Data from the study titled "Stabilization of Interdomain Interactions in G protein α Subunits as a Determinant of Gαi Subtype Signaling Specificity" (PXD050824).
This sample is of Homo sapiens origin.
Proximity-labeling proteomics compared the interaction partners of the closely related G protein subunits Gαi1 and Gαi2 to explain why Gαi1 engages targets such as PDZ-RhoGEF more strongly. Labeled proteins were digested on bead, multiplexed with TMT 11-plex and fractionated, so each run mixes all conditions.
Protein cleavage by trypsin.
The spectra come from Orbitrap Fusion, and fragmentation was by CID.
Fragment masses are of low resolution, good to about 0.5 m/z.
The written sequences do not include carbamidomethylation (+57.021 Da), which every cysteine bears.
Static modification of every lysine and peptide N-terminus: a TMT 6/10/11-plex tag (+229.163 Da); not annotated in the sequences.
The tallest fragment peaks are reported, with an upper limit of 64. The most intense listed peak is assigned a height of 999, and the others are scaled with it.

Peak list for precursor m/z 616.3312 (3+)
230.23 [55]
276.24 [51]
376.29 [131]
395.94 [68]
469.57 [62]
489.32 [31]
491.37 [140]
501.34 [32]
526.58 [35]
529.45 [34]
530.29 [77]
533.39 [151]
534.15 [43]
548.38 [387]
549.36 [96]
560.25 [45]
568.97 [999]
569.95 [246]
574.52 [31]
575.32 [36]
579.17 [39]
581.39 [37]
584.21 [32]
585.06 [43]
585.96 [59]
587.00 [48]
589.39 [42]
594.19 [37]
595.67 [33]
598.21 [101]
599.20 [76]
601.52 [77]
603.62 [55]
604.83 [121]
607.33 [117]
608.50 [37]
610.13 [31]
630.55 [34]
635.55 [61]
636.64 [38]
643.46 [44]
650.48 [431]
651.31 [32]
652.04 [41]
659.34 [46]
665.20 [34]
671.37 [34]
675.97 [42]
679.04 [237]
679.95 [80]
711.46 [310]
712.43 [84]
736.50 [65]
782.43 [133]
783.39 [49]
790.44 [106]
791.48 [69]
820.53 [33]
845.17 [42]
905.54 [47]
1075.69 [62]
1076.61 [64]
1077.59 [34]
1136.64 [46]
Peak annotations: 376.29 y1+, 491.37 y2+, 529.45 y7++, 533.39 b7++, 548.38 y3+, 549.36 y3+ iso1, 568.97 b8++, 643.46 b4+, 650.48 b9++, 659.34 y9++, 679.04 b10++, 711.46 y4+, 712.43 y4+ iso1, 736.50 b11++, 782.43 y5+, 783.39 y5+ iso1, 790.44 b5+, 791.48 b5+ iso1, 1136.64 b8+
Peptide call: TAQIM[Oxidation]FQAYGDK (almost certain, 99%)
PTMs: oxidation on M5
Elemental formula: C77[13C]8H133N17[15N]2O24S
Precursor error: +0.9 ppm
Matched intensity: 59%
Backbone bonds with an ion: 8 of 11
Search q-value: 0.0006
Species: Homo sapiens